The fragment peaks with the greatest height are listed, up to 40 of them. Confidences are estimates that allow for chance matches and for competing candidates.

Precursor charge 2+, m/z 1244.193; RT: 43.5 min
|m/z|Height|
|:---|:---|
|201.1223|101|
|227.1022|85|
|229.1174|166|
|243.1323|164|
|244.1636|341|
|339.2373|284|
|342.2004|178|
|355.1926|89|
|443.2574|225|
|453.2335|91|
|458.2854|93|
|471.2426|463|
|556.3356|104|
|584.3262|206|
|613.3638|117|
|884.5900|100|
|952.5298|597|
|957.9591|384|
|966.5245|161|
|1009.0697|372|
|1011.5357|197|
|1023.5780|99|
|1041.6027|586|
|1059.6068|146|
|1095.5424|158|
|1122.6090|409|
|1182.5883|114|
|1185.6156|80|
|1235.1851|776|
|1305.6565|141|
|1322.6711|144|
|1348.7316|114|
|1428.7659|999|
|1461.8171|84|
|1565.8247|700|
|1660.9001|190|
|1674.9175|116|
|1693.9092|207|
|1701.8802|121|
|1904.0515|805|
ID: EVIELPIKHPELFESLGIAQPK
Confidence: 99%
Next best: none
Calculated mass: 2486.3785 Da
Share of listed intensity explained: 81%
Bond coverage: 12 of 21
Labelled peaks: 201.1223: a_2, 227.1022: int. PE, 229.1174: b_2, 243.1323: int. IE, 244.1636: y_2, 339.2373: int. PIK, 342.2004: b_3, 355.1926: y_3-17, 443.2574: y_4, 453.2335: b_4-18, 471.2426: b_4, 556.3356: y_5, 584.3262: b_5, 613.3638: y_6, 952.5298: y_17(2+), 966.5245: b_17(2+), 1009.0697: y_18(2+), 1041.6027: b_9-18, 1059.6068: b_9, 1122.6090: b_20(2+), 1235.1851: precursor-18(2+), 1428.7659: y_13, 1565.8247: y_14, 1674.9175: b_14, 1693.9092: y_15, 1904.0515: y_17

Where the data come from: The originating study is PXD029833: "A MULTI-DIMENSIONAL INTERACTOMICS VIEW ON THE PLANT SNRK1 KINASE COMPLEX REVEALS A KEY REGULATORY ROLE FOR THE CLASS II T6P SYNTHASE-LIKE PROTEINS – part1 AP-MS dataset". Sample: Arabidopsis thaliana. Proteins were cut into peptides with trypsin.